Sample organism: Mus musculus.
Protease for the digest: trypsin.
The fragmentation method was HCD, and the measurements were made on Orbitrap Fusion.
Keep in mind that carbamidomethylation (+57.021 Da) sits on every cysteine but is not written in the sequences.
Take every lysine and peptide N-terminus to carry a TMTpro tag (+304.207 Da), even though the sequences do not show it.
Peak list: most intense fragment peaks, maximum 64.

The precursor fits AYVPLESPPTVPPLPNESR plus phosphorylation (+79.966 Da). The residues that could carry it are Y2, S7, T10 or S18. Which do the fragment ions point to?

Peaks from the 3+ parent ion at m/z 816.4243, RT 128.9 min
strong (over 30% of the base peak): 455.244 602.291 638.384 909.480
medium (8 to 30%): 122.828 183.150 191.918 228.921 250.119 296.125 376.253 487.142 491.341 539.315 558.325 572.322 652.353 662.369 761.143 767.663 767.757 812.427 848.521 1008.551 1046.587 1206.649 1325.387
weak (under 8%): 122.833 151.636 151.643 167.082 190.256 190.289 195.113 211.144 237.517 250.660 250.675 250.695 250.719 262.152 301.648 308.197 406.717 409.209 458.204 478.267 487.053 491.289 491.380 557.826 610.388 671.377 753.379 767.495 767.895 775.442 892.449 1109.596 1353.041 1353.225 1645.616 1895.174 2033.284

What is seen for y12++ at 652.353, y10 at 1109.596 and y11 at 1206.649 fits S7 and does not fit T10. A fit to b2 at 539.315, b3 at 638.384 and b5 at 848.521 is obtained with S7 and not with Y2. The modification must be on S7, not on S18, to fit y8++ at 455.244, y5 at 602.291 and y8 at 909.480. Answer: S7 (AYVPLES[Phospho]PPTVPPLPNESR).

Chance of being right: 99%
Matched peaks: 183.150 (internal PL-CO), 195.113 (internal PP), 211.144 (internal PL), 262.152 (y2), 301.648 (y5++), 308.197 (internal PPL), 376.253 (b1), 406.717 (y7++), 455.244 (y8++), 539.315 (b2), 602.291 (y5), 610.388 (a3), 638.384 (b3), 652.353 (y12++), 812.427 (y7), 848.521 (b5), 892.449 (y8-NH3), 909.480 (y8), 1008.551 (y9), 1046.587 (b7-H3PO4), 1109.596 (y10), 1206.649 (y11)